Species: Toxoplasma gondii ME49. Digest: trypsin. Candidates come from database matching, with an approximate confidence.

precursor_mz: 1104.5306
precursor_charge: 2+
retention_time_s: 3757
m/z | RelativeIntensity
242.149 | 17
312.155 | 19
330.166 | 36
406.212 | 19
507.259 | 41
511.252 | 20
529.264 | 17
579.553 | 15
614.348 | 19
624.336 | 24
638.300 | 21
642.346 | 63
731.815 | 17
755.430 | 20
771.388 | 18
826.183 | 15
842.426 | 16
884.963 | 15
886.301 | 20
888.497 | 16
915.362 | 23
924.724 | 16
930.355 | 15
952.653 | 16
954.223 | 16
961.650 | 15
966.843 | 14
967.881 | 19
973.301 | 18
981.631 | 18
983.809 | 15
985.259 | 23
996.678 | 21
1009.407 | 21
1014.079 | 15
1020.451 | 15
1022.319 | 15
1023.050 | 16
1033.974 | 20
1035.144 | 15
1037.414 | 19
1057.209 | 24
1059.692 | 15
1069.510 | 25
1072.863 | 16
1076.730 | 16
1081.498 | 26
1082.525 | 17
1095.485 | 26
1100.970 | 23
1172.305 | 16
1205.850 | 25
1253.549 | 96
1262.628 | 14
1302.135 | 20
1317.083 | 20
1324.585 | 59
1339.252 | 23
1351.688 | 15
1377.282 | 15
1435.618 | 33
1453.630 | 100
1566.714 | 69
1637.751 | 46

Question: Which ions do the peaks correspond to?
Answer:
y4: 406.212
y5 +T: 507.259
y6 +M: 638.300
y10: 1081.498
y12 +GD: 1253.549
y13 +A: 1324.585
y14 +E: 1453.630
y15 +I: 1566.714
y16 +A: 1637.751
b3 +LSE: 330.166
b6 +IQA: 642.346
b7 +I: 755.430
y14-H2O: 1435.618
b3-H2O: 312.155
b6-H2O: 624.336
a6: 614.348
internal-IQ: 242.149

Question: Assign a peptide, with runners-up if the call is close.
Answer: LSEIQAIEAGDSEQVMTGAMK, 0.99

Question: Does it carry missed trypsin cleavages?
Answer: No site was missed.